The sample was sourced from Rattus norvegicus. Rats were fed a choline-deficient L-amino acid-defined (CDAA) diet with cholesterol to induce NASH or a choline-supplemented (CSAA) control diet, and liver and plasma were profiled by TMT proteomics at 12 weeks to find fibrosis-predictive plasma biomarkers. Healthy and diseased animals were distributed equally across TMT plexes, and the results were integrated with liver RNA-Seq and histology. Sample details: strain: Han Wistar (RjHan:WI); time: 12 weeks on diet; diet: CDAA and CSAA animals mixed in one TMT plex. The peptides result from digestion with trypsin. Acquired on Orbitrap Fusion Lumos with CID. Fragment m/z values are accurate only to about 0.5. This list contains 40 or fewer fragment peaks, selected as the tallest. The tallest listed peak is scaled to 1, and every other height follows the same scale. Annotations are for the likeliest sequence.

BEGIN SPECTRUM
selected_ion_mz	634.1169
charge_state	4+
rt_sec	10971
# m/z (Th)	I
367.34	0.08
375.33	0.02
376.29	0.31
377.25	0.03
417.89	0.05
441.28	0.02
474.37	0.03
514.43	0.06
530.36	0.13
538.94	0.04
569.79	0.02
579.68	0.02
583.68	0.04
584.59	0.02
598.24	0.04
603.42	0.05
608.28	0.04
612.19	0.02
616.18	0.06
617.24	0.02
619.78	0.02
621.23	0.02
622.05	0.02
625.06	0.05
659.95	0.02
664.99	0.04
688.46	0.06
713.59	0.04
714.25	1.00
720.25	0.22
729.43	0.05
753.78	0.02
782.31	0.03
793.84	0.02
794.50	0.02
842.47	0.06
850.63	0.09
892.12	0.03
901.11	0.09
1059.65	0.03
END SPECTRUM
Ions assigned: y1 = 376.29; y2++ = 367.34; y3++ = 417.89; y4++ = 474.37; y5++ = 538.94; y6++ = 603.42; y8++ = 688.46; b9++ = 514.43; b12++ = 664.99; b13++ = 729.43; b14++ = 793.84; b15++ = 850.63; b16++ = 901.11; y5-NH3 = 1059.65; b13-H2O++ = 720.25; b16-H2O++ = 892.12; y1 M+1 = 377.25
Candidate sequences:
  (+229.16)-VAGALAEEGMGLEEITK(+229.16)K(+229.16)	0.99
Molecular formula: C103[13C]12H196N23[15N]3O34S
Error: -2.2 ppm
Explained intensity: 43%
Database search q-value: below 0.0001
From protein: Triokinase/FMN cyclase (Tkfc, Q4KLZ6)
Position in protein: 163-180
Species: Rattus norvegicus
Observed mass: 2532.438 Da